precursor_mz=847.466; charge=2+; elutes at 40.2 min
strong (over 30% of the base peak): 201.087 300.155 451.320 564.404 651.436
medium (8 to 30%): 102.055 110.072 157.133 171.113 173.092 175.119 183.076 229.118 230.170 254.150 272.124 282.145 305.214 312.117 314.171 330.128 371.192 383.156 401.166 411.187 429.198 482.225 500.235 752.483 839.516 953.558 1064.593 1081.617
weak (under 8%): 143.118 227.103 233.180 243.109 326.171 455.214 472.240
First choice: EAVEAIQNSTSIK[TMTpro] (0.99)
Monoisotopic mass: 1692.9219 Da
Intensity explained: 81%
Cleavages seen: 11 of 12
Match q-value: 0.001
Protein: Cullin-4B (CUL4B, Q13620)
Protein positions: 222-234
Taxon: Homo sapiens
Measured neutral mass: 1692.917 Da
Marked peaks:
451.320,y_1 +K[TMTpro]
564.404,y_2 +I
651.436,y_3 +S
752.483,y_4 +T
839.516,y_5 +S
953.558,y_6 +N
1081.617,y_7 +Q
201.087,b_2 +EA
300.155,b_3 +V
429.198,b_4 +E
500.235,b_5 +A
1064.593,y_7-NH3
183.076,b_2-H2O
282.145,b_3-H2O
411.187,b_4-H2O
482.225,b_5-H2O
102.055,a_1
173.092,a_2
472.240,a_5
143.118,AV-CO internal
171.113,AV internal
229.118,VE internal
243.109,QN internal
314.171,EAI internal
371.192,AVEA internal
305.214,intact tag

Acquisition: The biological material was derived from Homo sapiens. HEK293 cells treated, heat-challenged (IMPRINTS-CETSA), soluble proteins digested, TMT16-labelled, pooled and fractionated offline; fractions analysed by LC-MS/MS on a Q Exactive. Conditions of this sample: strain: HEK293; material: cells; fraction: 2. The proteins underwent trypsin digestion. Setup: Q Exactive, HCD.